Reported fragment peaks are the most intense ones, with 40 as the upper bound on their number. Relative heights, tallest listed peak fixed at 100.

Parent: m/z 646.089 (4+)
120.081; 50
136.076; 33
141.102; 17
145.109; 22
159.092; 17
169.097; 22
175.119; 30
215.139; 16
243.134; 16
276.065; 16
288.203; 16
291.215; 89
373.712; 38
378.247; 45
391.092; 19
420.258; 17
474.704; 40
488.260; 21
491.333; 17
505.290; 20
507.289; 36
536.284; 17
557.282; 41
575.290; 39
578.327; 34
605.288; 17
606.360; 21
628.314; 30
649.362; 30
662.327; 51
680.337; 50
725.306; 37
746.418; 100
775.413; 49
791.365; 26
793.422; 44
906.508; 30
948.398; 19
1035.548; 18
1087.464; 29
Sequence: (+144.10)-VYEGSILEADC(+57.02)DILIPAASEK(+144.10)
Estimated probability: 99%
PTMs: an iTRAQ 4-plex tag on the N-terminus, carbamidomethylation on C11 and an iTRAQ 4-plex tag on K21
Molecular formula: C108[13C]6H185N25[15N]2O38S
Share of listed intensity explained: 63%
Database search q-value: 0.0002
From protein: Glutamate dehydrogenase 1, mitochondrial (Glud1, P26443)
Location: 366-386
Residues whose order the peaks leave open: V1-E3, G4-S5, A9-I15
Fragment ions:
120.081; 50 <?>
136.076; 33 <Imm-Y>
141.102; 17 <internal PA-CO>
145.109; 22 <intact tag>
159.092; 17 <?>
169.097; 22 <internal PA>
175.119; 30 <?>
215.139; 16 <internal LE-CO>
243.134; 16 <internal LE>
276.065; 16 <internal DC(+57.02)>
288.203; 16 <?>
291.215; 89 <y1+>
373.712; 38 <y6++>
378.247; 45 <?>
391.092; 19 <internal DC(+57.02)D>
420.258; 17 <y2+>
474.704; 40 <?>
488.260; 21 <?>
491.333; 17 <?>
505.290; 20 <?>
507.289; 36 <y3+>
536.284; 17 <b3+>
557.282; 41 <?>
575.290; 39 <b4-H2O+>
578.327; 34 <y4+>
605.288; 17 <?>
606.360; 21 <?>
628.314; 30 <?>
649.362; 30 <y5+>
662.327; 51 <b5-H2O+>
680.337; 50 <b5+>
725.306; 37 <?>
746.418; 100 <y6+>
775.413; 49 <b6-H2O+>
791.365; 26 <?>
793.422; 44 <b6+>
906.508; 30 <b7+>
948.398; 19 <?>
1035.548; 18 <b8+>
1087.464; 29 <?>

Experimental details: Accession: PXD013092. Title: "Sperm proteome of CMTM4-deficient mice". Sample organism: Mus musculus. The sample: material: sperm; itraq mix: Cmtm4 knockout and wild type. Protein digestion was performed with trypsin. The experiment used Q Exactive as its mass spectrometer.